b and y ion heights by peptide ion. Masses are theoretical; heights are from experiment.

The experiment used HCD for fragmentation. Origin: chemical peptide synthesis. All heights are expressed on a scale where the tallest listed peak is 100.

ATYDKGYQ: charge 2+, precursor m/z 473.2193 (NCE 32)
147.076,39 y1
173.092,52 b2
310.140,9 y2
387.177,8 y6^2
495.256,31 y4
610.283,76 y5
773.346,100 y6
874.394,17 y7

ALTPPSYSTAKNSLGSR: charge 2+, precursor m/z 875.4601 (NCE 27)
185.128,3 b2
286.176,3 b3
684.349,6 y13^2
732.876,100 y14^2
783.400,13 y15^2
933.511,1 y9
1020.543,3 y10
1183.607,1 y11
1270.639,1 y12
1367.691,6 y13
1464.744,7 y14

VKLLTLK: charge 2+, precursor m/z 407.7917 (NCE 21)
147.113,6 y1
228.171,20 b2
260.197,2 y2
341.255,3 b3
358.257,28 y6^2
361.245,6 y3
454.339,2 b4
474.329,11 y4
555.386,1 b5
587.413,100 y5
668.471,3 b6
715.508,17 y6

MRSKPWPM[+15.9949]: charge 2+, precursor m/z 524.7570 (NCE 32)
166.053,23 y1
263.106,100 y2
288.149,3 b2
300.668,3 b5^2
375.181,2 b3
393.708,10 b6^2
442.234,15 b7^2
449.185,3 y3
503.276,16 b4
546.238,3 y4
600.329,5 b5
761.365,2 y6
786.408,71 b6

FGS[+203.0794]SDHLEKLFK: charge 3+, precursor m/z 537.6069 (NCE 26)
147.113,68 y1
294.181,100 y2
407.265,41 y3
457.777,28 y7^2
515.290,4 y8^2
535.360,39 y4
558.806,32 y9^2
664.403,28 y5
732.372,4 y11^2
777.487,35 y6
914.546,51 y7
1029.573,8 y8
1116.605,12 y9

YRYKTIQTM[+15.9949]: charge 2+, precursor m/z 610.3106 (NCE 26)
166.053,48 y1
267.101,78 y2
320.172,8 b2
395.159,20 y3
477.264,10 b7^2
508.244,6 y4
527.788,52 b8^2
609.291,10 y5
611.330,29 b4
712.378,14 b5
825.462,47 b6
900.450,10 y7
953.520,100 b7
1054.568,27 b8

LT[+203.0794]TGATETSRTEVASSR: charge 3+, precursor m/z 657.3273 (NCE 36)
175.119,25 y1
349.183,6 y3
420.220,6 y4
496.760,6 y9^2
519.289,29 y5
547.283,33 y10^2
611.805,16 y11^2
648.331,7 y6
662.329,31 y12^2
697.847,17 y13^2
726.347,74 b12^2
749.379,18 y7
776.882,100 y15^2

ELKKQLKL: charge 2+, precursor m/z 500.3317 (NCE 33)
132.102,16 y1
243.134,10 b2
260.197,67 y2
373.281,14 y3
379.268,41 y6^2
434.784,100 b7^2
435.810,35 y7^2
501.340,16 y4
627.382,16 b5
629.434,55 y5
740.466,27 b6
757.529,53 y6
868.561,8 b7
870.614,2 y7

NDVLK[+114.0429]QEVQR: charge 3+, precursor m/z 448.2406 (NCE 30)
175.119,28 y1
201.627,2 y3^2
230.077,53 b2
303.178,47 y2
329.146,36 b3
342.687,2 b5^2
402.246,62 y3
451.246,50 y6^2
507.788,41 y7^2
531.289,80 y4
557.322,9 y8^2
614.836,6 y9^2
659.347,100 y5
684.367,3 b5
901.485,23 y6
1014.569,5 y7